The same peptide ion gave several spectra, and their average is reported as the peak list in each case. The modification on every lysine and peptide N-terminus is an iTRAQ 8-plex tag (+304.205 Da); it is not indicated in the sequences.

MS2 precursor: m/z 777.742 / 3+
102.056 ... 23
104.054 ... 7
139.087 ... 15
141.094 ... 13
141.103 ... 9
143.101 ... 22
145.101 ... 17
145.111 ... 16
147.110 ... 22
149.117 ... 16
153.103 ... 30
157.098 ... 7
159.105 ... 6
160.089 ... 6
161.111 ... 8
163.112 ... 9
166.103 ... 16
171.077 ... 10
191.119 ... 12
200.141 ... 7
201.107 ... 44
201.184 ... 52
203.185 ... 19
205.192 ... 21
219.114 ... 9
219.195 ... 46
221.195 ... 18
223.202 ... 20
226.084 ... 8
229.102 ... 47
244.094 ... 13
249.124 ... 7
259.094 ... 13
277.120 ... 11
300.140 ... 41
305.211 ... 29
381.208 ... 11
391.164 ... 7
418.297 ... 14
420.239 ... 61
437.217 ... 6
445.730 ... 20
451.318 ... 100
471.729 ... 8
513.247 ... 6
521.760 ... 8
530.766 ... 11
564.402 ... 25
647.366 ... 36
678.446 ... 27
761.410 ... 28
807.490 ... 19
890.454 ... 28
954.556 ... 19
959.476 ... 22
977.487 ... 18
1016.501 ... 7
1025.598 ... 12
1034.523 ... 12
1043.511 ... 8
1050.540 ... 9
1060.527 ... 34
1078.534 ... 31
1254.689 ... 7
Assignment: DLNNESTPMAFENIK
Confidence: 99%
Modifications: only the fixed ones
Chemical formula: C87[13C]14H163N25[15N]2O33S
Monoisotopic mass: 2330.2038 Da
Explained intensity: 46%
Backbone bonds with an ion: 12 of 14
Labelled peaks: 102.056: imm E; 104.054: imm M; 300.140: internal PMA; 305.211: whole tag; 391.164: internal FEN; 420.239: b1; 451.318: y1; 564.402: y2; 647.366: b3; 678.446: y3; 761.410: b4; 807.490: y4; 890.454: b5; 954.556: y5; 959.476: b6-H2O; 977.487: b6; 1025.598: y6; 1050.540: a7; 1060.527: b7-H2O; 1078.534: b7

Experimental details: The material is from Escherichia coli. For these spectra the fragmentation method was HCD.